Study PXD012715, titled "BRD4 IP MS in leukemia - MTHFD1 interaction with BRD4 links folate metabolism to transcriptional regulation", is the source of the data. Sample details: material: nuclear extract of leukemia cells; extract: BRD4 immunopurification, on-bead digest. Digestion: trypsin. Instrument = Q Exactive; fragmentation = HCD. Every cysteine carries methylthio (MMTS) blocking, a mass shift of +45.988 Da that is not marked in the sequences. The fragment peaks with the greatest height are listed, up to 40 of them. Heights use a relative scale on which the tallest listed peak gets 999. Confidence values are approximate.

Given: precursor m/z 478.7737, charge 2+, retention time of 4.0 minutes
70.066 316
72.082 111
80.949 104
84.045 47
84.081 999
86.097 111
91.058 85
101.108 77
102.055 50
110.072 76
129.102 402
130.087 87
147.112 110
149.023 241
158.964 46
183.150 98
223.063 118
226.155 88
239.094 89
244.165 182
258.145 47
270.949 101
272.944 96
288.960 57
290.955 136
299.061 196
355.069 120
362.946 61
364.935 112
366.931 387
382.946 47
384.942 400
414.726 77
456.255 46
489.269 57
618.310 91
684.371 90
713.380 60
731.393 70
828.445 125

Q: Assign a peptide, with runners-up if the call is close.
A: KPIETGSPK, 0.99

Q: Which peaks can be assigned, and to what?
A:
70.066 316 immonium P
72.082 111 n/a
80.949 104 n/a
84.045 47 immonium E-H2O
84.081 999 immonium K-NH3
86.097 111 immonium L/I
91.058 85 n/a
101.108 77 a(1)
102.055 50 immonium E
110.072 76 n/a
129.102 402 y(1)-H2O
130.087 87 y(1)-NH3
147.112 110 y(1)
149.023 241 n/a
158.964 46 n/a
183.150 98 n/a
223.063 118 n/a
226.155 88 b(2)
239.094 89 n/a
244.165 182 y(2)
258.145 47 n/a
270.949 101 n/a
272.944 96 n/a
288.960 57 n/a
290.955 136 n/a
299.061 196 n/a
355.069 120 n/a
362.946 61 n/a
364.935 112 n/a
366.931 387 n/a
382.946 47 n/a
384.942 400 n/a
414.726 77 y(8)++
456.255 46 n/a
489.269 57 y(5)
618.310 91 y(6)
684.371 90 n/a
713.380 60 b(7)
731.393 70 y(7)
828.445 125 y(8)

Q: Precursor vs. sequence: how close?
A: That is an error of -1.0 ppm, since the calculated m/z is 478.7742.